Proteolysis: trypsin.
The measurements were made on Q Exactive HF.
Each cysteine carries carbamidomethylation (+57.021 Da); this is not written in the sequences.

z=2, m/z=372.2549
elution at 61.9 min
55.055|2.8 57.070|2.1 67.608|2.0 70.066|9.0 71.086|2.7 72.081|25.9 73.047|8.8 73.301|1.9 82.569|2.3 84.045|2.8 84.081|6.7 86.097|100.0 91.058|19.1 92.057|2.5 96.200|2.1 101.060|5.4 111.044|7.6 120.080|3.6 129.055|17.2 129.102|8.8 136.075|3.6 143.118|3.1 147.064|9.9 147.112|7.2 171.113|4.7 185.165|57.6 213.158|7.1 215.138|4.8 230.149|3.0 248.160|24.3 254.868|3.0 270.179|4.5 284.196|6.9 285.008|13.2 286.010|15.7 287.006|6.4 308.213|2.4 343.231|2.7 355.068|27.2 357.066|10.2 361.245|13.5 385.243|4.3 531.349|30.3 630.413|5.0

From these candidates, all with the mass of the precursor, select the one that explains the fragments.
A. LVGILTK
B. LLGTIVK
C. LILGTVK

A = LVGILTK. A count of matched b and y ions gives 7 for A, 4 for B and 2 for C.

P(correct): 0.99
Labelled peaks:
72.08  imm V
84.08  imm K-NH3
86.10  imm L/I
129.10  y(1)-H2O
143.12  internal GI-CO
147.11  y(1)
171.11  internal GI
185.17  a(2)
213.16  b(2)
215.14  internal LT
230.15  y(2)-H2O
248.16  y(2)
270.18  b(3)
284.20  internal GIL
343.23  y(3)-H2O
361.25  y(3)
385.24  internal GILT
531.35  y(5)
630.41  y(6)